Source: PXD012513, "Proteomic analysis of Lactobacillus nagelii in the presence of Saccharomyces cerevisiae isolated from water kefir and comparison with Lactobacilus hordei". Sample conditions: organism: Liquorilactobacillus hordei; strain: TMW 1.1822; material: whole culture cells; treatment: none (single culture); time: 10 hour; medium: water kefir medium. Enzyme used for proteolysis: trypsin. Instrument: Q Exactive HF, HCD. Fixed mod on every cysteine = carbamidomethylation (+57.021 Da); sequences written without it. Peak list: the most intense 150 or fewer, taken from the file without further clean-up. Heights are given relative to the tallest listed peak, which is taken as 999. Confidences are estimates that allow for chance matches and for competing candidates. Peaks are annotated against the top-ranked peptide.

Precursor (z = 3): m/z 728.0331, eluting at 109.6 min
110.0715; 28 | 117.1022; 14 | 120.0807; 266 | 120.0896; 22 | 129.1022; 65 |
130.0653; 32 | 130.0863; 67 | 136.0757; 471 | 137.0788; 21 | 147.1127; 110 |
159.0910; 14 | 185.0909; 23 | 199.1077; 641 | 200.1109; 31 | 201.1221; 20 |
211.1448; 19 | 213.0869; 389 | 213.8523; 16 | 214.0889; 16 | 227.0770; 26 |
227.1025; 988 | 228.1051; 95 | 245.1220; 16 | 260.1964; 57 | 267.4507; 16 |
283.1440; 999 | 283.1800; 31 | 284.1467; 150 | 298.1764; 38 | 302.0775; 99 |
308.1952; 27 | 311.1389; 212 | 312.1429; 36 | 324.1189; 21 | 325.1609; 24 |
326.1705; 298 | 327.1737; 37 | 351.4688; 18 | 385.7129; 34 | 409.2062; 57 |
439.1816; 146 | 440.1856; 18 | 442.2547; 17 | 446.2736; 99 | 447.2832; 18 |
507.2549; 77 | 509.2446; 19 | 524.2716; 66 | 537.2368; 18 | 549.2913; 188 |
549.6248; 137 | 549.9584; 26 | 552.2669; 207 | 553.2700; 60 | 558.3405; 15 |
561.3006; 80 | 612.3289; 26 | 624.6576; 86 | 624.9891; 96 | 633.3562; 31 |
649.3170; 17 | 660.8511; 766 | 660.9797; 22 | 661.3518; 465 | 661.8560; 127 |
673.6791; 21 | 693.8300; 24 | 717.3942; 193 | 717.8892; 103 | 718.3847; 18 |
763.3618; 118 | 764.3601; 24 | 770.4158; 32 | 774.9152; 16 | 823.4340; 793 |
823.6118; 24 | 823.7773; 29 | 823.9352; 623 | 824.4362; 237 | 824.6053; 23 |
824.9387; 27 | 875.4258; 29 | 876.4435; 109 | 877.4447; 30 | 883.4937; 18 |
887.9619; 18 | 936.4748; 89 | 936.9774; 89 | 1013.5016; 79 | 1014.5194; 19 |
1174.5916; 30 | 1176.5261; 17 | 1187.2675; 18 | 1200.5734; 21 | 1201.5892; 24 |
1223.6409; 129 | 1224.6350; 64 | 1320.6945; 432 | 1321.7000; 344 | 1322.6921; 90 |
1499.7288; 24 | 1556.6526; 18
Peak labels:
  147.1127 y1
  260.1964 y2
  446.2736 y3
  561.3006 y4
  763.3618 y6
  876.4435 y7
  1013.5016 y8
  507.2549 y8²⁺
  1223.6409 y10
  612.3289 y10²⁺
  1320.6945 y11
  660.8511 y11²⁺
  717.3942 y12²⁺
  774.9152 y13²⁺
  823.4340 y14²⁺
  887.9619 y15²⁺
  936.4748 y16²⁺
  624.6576 y16³⁺
  673.6791 y17³⁺
  311.1389 b2
  537.2368 b4
  129.1022 y1-H2O
  130.0863 y1-NH3
  283.1440 a2
  185.0909 int PD-CO
  199.1077 int PE-CO
  201.1221 int IS
  211.1448 int IP
  213.0869 int PD
  227.1025 int PE
  308.1952 int IPP
  326.1705 int PDI
  439.1816 int PEPD
  552.2669 int PEPDI
  558.3405 int PPIHI
  633.3562 int PDIPPI
  649.3170 int PEPDIP
  110.0715 imm. H
  120.0807 imm. F
  136.0757 imm. Y
  159.0910 imm. W
  137.0788 imm. Y 13C
  200.1109 int PE-CO 13C
  214.0889 int PD 13C
  228.1051 int PE 13C
  284.1467 a2 13C
  312.1429 b2 13C
  327.1737 int PDI 13C
  440.1856 int PEPD 13C
  553.2700 int PEPDI 13C
  624.9891 y16³⁺ 13C
  661.3518 y11²⁺ 13C
  661.8560 y11²⁺ 13C2
  717.8892 y12²⁺ 13C
  718.3847 y12²⁺ 13C2
  764.3601 y6 13C
  823.9352 y14²⁺ 13C
  824.4362 y14²⁺ 13C2
  824.9387 y14²⁺ 13C3
  877.4447 y7 13C
  936.9774 y16²⁺ 13C
  1224.6350 y10 13C
  1321.7000 y11 13C
  1322.6921 y11 13C2
Best match: YFPEPDIPPIHISDDWIK
ID confidence: 99%
Error: -0.4 ppm; Species: Liquorilactobacillus hordei; Precursor neutral mass: 2181.077 Da; Residues the ladder does not order: P9-I10, S13-D14